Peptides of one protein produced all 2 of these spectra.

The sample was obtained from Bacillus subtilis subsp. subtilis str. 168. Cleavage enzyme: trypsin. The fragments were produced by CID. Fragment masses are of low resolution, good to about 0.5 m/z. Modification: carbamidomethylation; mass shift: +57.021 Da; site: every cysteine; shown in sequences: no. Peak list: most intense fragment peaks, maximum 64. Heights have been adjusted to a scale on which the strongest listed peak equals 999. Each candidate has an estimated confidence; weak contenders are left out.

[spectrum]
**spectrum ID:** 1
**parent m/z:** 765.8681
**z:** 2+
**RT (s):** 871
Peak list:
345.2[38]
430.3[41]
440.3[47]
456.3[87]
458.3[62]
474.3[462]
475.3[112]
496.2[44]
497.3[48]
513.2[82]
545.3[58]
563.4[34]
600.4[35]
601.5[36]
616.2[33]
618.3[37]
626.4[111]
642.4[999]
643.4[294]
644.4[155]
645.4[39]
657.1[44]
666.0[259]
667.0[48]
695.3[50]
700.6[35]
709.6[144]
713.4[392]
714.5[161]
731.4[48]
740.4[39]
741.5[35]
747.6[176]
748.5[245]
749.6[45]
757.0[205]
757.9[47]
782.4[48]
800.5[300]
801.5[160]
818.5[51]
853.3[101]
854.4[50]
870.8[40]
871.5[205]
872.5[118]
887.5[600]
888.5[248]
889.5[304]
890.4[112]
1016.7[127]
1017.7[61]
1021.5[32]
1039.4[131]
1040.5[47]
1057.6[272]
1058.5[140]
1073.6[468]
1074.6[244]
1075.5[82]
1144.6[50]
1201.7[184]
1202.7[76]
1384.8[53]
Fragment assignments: 430.3 a5 | 440.3 b5-H2O | 456.3 y4-H2O | 458.3 b5 | 474.3 y4 | 475.3 y4 isotope | 497.3 b6-H2O | 545.3 y5 | 601.5 y13^2+ | 626.4 b7-H2O | 642.4 y6 | 643.4 y6 isotope | 644.4 b7 | 645.4 b7 isotope | 666.0 y14^2+ | 709.6 y15^2+ | 713.4 y7 | 714.5 y7 isotope | 731.4 b8 | 757.0 precursor-H2O^2+ | 782.4 y8-H2O | 800.5 y8 | 801.5 y8 isotope | 818.5 b9 | 871.5 b10-H2O | 872.5 b10-H2O isotope | 887.5 y9 | 888.5 y9 isotope | 889.5 b10 | 890.4 b10 isotope | 1016.7 y10 | 1017.7 y10 isotope | 1039.4 b12-H2O | 1040.5 b12-H2O isotope | 1057.6 b12 | 1058.5 b12 isotope | 1073.6 y11 | 1074.6 y11 isotope | 1144.6 y12 | 1201.7 y13 | 1202.7 y13 isotope | 1384.8 b15
Shortlist:
  ISEGAGESSAPAPTEK 99%

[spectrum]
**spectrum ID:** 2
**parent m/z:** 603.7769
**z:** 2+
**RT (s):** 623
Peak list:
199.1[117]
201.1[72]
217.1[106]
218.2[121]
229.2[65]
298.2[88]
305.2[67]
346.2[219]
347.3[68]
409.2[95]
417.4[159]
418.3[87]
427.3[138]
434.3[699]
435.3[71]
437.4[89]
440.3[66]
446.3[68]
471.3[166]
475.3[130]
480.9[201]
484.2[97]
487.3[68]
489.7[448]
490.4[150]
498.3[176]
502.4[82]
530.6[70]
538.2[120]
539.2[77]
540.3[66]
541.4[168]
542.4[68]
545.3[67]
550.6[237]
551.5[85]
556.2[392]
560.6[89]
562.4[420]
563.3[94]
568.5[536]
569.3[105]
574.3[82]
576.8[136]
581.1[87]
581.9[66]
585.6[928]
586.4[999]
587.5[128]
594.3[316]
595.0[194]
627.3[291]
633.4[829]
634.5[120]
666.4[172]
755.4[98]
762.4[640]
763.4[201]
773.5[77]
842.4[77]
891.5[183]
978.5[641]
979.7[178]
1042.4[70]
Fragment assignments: 218.2 y2 | 229.2 b2 | 298.2 b3-H2O | 427.3 b4-H2O | 434.3 y4 | 435.3 y4 isotope | 446.3 y8^2+ | 489.7 y9^2+ | 545.3 y5-NH3 | 556.2 b5-H2O | 562.4 y5 | 563.3 y5 isotope | 574.3 b5 | 595.0 precursor-H2O^2+ | 627.3 b6-H2O | 633.4 y6 | 634.5 y6 isotope | 755.4 b7-H2O | 762.4 y7 | 763.4 y7 isotope | 773.5 b7 | 842.4 b8-H2O | 891.5 y8 | 978.5 y9 | 979.7 y9 isotope | 1042.4 b10-H2O
Shortlist:
  EVSEEAQSEAK 99%

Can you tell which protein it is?
Dihydrolipoyllysine-residue succinyltransferase component of 2-oxoglutarate dehydrogenase complex (odhB, P16263).

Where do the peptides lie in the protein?
ISEGAGESSAPAPTEK (75-90), EVSEEAQSEAK (109-119).

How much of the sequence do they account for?
27 out of 417 residues (6%).